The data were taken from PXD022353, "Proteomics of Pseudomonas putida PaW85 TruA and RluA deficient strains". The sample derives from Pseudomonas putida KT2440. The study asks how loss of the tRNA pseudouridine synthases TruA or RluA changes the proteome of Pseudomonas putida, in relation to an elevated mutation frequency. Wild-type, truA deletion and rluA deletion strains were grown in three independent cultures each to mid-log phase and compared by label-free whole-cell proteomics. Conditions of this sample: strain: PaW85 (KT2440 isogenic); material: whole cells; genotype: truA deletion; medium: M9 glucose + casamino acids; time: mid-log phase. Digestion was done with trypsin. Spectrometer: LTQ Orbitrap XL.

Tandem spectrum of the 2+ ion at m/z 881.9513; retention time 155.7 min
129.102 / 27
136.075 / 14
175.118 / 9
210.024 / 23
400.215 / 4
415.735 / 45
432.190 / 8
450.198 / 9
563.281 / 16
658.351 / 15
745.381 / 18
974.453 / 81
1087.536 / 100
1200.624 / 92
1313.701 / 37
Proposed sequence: YGTQLLINDDAELAAR
ID confidence: 45%
Close rivals: YGTQLIINDDAELAAR [45%]
The sequence fits with Ile and with Leu.
Neutral mass: 1761.888 Da
Fragment annotation (first sequence): 175.12 y1+; 745.38 y7+; 974.45 y9+; 1087.54 y10+; 1200.62 y11+; 1313.70 y12+; 450.20 b4+; 563.28 b5+; 432.19 b4-H2O+; 658.35 b6-H2O+; 400.22 int. GTQL; 136.08 Y immonium